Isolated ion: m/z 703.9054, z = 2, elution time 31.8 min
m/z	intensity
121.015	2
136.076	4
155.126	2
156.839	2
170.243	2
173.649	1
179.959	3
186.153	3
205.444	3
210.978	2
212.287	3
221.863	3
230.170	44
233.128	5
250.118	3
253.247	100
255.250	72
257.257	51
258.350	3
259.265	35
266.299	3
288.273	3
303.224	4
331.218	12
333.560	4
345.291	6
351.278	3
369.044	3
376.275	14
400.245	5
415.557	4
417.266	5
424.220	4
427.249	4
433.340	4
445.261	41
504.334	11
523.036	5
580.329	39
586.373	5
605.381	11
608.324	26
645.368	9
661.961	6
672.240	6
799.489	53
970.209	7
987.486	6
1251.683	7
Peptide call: [TMT6plex]-TNYPPTQK[TMT6plex] (99%)
Formula: C58[13C]8H105N13[15N]2O18
Calculated monoisotopic mass: 1405.7971 Da
Precursor mass error: -0.6 ppm
Intensity explained: 42%
Bonds covered: 6 of 7
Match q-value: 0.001
Neutral mass: 1405.796 Da
Ion assignments: 136.08 immonium Y | 230.17 tag ion | 303.22 a(1) | 331.22 b(1) | 376.28 y(1) | 400.25 y(5)^2+ | 417.27 a(2) | 424.22 PPTQ internal | 427.25 b(2)-H2O | 445.26 b(2) | 504.33 y(2) | 580.33 a(3) | 605.38 y(3) | 608.32 b(3) | 799.49 y(5)

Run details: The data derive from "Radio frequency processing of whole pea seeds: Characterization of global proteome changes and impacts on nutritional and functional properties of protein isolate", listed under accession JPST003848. Derived from Lathyrus oleraceus subsp. oleraceus. Sample conditions: material: seed protein isolate. The sample was digested using trypsin. The spectra were recorded on Q Exactive.